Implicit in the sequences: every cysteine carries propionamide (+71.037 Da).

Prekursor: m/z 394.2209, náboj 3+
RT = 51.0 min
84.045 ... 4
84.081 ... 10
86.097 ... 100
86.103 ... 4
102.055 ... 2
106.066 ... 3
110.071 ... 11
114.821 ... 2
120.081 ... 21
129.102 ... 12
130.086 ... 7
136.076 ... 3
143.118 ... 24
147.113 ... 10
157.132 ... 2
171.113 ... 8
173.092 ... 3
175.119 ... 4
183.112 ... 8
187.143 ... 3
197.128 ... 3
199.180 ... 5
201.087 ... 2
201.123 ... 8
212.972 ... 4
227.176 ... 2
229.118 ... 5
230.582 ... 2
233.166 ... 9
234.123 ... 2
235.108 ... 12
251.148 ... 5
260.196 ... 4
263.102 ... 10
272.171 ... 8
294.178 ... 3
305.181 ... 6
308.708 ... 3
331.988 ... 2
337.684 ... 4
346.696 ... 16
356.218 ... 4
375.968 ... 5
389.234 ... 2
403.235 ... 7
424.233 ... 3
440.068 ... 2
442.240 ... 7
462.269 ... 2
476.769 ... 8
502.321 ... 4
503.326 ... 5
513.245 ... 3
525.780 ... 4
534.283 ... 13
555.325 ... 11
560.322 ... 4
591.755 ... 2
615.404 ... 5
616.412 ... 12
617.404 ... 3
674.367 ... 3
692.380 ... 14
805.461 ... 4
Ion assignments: 147.113 = y1; 305.181 = y3; 442.240 = y4; 555.325 = y5; 692.380 = y6; 346.696 = y6^2; 805.461 = y7; 403.235 = y7^2; 476.769 = y8^2; 534.283 = y9^2; 229.118 = b2; 129.102 = y1-H2O; 130.086 = y1-NH3; 424.233 = y4-H2O; 674.367 = y6-H2O; 337.684 = y6-H2O^2; 201.123 = a2; 235.108 = int. DF-CO; 251.148 = int. IH; 263.102 = int. DF; 513.245 = int. DFIH; 84.081 = K-NH3 immonium; 86.097 = L/I immonium; 110.071 = H immonium; 120.081 = F immonium
Top hit: LDFIHLHGTK (99%)
Mods: none; Monoisotopic mass: 1179.6400 Da; Precursor mass error: +0.7 ppm; Protein match: Dipeptidyl peptidase 4 (DPP4, P81425); Position in protein: 513-522; Organism: Bos taurus; Neutral mass: 1179.641 Da

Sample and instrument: The biological source of the sample is Bos taurus. The sample: strain: German Holstein; material: kidney cortex and medulla; medium: total mixed ration, 15% crude protein. Peptides were generated by digestion with trypsin. Recorded on Q Exactive HF.